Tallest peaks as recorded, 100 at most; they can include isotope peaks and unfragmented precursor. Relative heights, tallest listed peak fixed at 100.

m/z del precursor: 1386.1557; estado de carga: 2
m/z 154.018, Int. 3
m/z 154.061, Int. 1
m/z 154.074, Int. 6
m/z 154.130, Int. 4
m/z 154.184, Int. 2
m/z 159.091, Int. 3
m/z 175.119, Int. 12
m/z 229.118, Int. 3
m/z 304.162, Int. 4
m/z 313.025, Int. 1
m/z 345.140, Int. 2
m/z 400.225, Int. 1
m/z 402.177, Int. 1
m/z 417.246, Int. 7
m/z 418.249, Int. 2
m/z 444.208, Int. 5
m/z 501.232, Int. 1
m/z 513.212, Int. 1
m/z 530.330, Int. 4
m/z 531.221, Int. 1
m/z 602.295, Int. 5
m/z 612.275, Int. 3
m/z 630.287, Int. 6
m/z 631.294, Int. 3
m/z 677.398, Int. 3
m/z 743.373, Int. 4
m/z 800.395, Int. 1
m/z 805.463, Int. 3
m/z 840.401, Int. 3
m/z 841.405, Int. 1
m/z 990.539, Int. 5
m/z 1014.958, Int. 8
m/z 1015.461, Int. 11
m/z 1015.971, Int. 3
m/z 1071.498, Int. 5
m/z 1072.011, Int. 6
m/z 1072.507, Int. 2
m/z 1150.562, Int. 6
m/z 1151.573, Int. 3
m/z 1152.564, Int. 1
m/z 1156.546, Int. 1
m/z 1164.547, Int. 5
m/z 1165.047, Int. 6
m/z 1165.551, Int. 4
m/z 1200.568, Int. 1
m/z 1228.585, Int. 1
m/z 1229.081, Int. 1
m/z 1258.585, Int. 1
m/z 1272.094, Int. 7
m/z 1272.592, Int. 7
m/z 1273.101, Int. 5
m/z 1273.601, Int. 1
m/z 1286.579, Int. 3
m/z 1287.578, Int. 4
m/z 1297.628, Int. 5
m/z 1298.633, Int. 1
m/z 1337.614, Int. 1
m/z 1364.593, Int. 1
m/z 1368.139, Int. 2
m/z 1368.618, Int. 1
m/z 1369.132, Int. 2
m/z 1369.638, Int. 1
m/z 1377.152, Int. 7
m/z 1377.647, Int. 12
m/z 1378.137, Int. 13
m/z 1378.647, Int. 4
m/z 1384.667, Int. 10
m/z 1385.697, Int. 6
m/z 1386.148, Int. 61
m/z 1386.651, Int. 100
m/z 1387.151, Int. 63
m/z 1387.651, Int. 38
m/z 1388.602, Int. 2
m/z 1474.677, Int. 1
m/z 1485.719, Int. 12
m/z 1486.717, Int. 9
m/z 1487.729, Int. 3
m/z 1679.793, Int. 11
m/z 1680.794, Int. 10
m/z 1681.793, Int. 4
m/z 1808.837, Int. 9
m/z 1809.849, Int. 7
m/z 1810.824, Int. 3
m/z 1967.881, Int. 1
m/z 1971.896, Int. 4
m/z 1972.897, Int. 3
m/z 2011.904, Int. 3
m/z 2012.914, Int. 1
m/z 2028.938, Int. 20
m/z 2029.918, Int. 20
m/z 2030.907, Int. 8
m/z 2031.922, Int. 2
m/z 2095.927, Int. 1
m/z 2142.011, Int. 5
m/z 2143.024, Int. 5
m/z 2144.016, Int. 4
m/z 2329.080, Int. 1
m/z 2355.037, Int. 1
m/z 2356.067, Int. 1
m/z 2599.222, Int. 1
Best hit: VESGAWIGYEH[+57.0215]TSFC[+57.0215]GQQFILER
Est. probability: 0.75
Measured neutral mass: 2770.297 Da
Interpreted peaks: 1386.651 = precursor++ M+1; 1387.151 = precursor++ M+2; 1386.148 = precursor++; 1387.651 = precursor++ M+3; 2028.938 = y16; 1378.137 = precursor-NH3++ M+1; 1377.647 = precursor-NH3++; 175.119 = y1; 1485.719 = y12; 1679.793 = y13; 1015.461 = y16++ M+1; 1680.794 = y13 M+1; 1808.837 = y14; 1486.717 = y12 M+1; 1014.958 = y16++; 1272.592 = y21++ M+1; 1809.849 = y14 M+1; 1272.094 = y21++; 1377.152 = precursor-H2O++; 417.246 = y3; 1165.047 = y18++ M+1; 630.287 = b6; 1150.562 = y9; 2143.024 = y17 M+1; 1164.547 = y18++; 1273.101 = y21++ M+2; 602.295 = a6; 1071.498 = y17++; 1297.628 = y10; 990.539 = y8; 2142.011 = y17; 444.208 = b5; 1971.896 = y15; 1378.647 = precursor-NH3++ M+2; 1287.578 = b11 M+1; 743.373 = b7; 1165.551 = y18++ M+2; 304.162 = y2; 530.330 = y4; 2144.016 = y17 M+2; 1681.793 = y13 M+2; 1015.971 = y16++ M+2; 1286.579 = b11; 1972.897 = y15 M+1; 631.294 = b6 M+1; 677.398 = y5; 840.401 = y13++; 805.463 = y6; 159.091 = Imm-W; 612.275 = b6-H2O; 1487.729 = y12 M+2; 2011.904 = y16-NH3; 229.118 = b2; 1151.573 = y9 M+1; 345.140 = internal ESGA; 418.249 = y3 M+1; 1474.677 = b13; 800.395 = b8; 1228.585 = y20++; 1229.081 = y20++ M+1; 402.177 = internal SGAW; 2355.037 = b20; 1298.633 = y10 M+1; 2012.914 = y16-NH3 M+1; 1273.601 = y21++ M+3; 1258.585 = a11; 400.225 = y3-NH3

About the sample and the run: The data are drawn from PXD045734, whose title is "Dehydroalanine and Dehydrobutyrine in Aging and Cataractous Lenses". The sample originates from Homo sapiens. The study quantifies dehydroalanine and dehydrobutyrine modifications on human lens proteins as a function of donor age and age-related nuclear cataract. Lenses from donors of different age groups, with or without cataract, were dissected into regions and fractionated by solubility before label-free proteomics. Sample details: material: lens fiber cells; extract: urea-insoluble fraction; lens region: inner nucleus. Enzyme: trypsin. How were the spectra acquired? On Q Exactive, using HCD.